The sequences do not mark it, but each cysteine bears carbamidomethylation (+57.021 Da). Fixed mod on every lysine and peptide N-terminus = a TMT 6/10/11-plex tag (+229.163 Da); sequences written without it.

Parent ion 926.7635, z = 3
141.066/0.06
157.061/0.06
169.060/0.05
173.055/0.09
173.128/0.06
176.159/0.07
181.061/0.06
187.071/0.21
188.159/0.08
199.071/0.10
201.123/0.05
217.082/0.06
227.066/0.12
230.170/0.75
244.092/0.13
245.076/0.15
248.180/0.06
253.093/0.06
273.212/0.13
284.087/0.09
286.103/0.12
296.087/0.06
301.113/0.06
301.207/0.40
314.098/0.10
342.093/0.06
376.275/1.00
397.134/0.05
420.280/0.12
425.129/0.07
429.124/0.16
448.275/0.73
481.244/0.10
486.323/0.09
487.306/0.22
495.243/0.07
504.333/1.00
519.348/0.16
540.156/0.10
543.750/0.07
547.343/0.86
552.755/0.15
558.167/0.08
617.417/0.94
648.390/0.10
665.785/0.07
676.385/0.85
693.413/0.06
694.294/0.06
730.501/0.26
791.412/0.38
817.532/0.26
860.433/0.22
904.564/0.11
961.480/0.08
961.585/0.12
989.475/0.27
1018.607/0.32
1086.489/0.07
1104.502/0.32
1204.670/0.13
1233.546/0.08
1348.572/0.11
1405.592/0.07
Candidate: AFVEDS(ph)EDEDGAGEGGSSLLQK (confident)
PTMs: phosphorylation on S6
Molecular formula: C108[13C]8H183N26[15N]2O48P
Calculated mass: 2777.2686 Da
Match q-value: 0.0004
From protein: Protein KRI1 homolog (KRI1, Q8N9T8)
Location: 166-187
Ions assigned:
mz,ion
376.275,y1+
504.333,y2+
617.417,y3+
730.501,y4+
817.532,y5+
904.564,y6+
961.585,y7+
1018.607,y8+
1204.670,y10+
301.207,b1+
448.275,b2+
547.343,b3+
676.385,b4+
791.412,b5+
486.323,y2-H2O+
487.306,y2-NH3+
860.433,b6-H3PO4+
989.475,b7-H3PO4+
1104.502,b8-H3PO4+
1233.546,b9-H3PO4+
1348.572,b10-H3PO4+
1405.592,b11-H3PO4+
273.212,a1+
420.280,a2+
519.348,a3+
648.390,a4+
169.060,int(GE-H2O)
173.055,int(DG)
173.128,int(SL-CO)
187.071,int(GE)
201.123,int(SL)
217.082,int(ED-CO)
227.066,int(ED-H2O)
244.092,int(DGA)
245.076,int(ED)
301.113,int(DGAG)
230.170,whole tag

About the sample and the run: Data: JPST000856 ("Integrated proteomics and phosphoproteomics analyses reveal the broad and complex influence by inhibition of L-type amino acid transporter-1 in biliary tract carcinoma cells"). In terms of species, the sample is from Homo sapiens. Recorded for this sample: strain: KKU-213; material: biliary tract cancer cells; extract: IMAC phosphopeptide enrichment. Protease: trypsin. The mass spectrometer used for acquisition was Q Exactive.